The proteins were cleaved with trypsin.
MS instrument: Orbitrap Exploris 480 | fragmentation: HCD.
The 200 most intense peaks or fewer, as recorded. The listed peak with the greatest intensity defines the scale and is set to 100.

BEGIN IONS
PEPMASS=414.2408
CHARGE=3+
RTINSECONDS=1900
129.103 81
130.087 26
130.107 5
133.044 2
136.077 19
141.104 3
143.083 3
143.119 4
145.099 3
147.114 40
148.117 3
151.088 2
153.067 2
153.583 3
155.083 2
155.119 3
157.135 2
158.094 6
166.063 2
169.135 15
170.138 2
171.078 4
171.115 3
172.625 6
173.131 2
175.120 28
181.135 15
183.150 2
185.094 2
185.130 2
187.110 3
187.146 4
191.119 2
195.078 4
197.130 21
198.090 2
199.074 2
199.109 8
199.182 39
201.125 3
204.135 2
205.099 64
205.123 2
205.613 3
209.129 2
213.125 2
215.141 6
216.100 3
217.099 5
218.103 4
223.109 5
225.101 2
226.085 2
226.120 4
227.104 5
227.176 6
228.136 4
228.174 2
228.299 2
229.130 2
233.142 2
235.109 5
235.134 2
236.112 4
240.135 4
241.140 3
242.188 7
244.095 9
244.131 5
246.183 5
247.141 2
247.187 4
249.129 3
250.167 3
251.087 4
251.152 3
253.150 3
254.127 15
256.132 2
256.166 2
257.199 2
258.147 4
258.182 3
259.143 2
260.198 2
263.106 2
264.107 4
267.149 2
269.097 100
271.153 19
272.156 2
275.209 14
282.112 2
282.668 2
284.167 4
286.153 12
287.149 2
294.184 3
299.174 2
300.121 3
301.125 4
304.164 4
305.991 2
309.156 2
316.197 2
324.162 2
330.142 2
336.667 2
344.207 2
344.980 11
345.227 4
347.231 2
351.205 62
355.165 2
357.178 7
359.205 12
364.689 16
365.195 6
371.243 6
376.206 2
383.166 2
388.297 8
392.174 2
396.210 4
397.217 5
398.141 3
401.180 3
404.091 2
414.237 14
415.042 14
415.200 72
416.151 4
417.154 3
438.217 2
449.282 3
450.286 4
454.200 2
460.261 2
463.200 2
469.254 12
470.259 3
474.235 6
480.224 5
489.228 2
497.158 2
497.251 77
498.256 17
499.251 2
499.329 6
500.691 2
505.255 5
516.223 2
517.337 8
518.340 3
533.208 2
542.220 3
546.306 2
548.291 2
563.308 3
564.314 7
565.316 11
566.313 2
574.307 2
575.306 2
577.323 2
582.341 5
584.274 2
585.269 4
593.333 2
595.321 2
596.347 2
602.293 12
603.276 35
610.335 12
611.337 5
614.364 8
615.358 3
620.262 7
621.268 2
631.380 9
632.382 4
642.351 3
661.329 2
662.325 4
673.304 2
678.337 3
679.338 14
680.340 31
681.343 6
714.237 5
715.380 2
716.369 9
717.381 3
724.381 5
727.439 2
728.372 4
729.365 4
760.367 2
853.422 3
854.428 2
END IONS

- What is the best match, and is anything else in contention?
  NRPEINELKK (prob. 99%)

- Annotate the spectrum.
  y1 at 147.114, y2 at 275.209, y3 at 388.297, y4 at 517.337, y5 at 631.380, y5²⁺ at 316.197, b2 at 271.153, b4 at 497.251, b4²⁺ at 249.129, b5 at 610.335, b6 at 724.381, b7 at 853.422, y1-H2O at 129.103, y1-NH3 at 130.087, y2-H2O at 257.199, y2-NH3 at 258.182, y4-H2O at 499.329, y4-H2O²⁺ at 250.167, y5-NH3 at 614.364, y6-NH3 at 727.439, b2-NH3 at 254.127, b4-NH3 at 480.224, a4 at 469.254, a5 at 582.341, internal EIN at 357.178, y1-H2O M+1 at 130.107, y1 M+1 at 148.117, b2 M+1 at 272.156, a4 M+1 at 470.259, b4 M+1 at 498.256, y4 M+1 at 518.340, b5 M+1 at 611.337, y5 M+1 at 632.382, b7 M+1 at 854.428

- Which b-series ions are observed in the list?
  b2, b4, b5, b6 and b7.

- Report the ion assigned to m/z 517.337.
  m/z 517.337 = y4; the last 4 residues (ELKK), charge 1+.

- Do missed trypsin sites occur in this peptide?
  1; cleavage was missed after K9.

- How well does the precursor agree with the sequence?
  Taking 414.2385 as the calculated m/z, the error equals +5.7 ppm.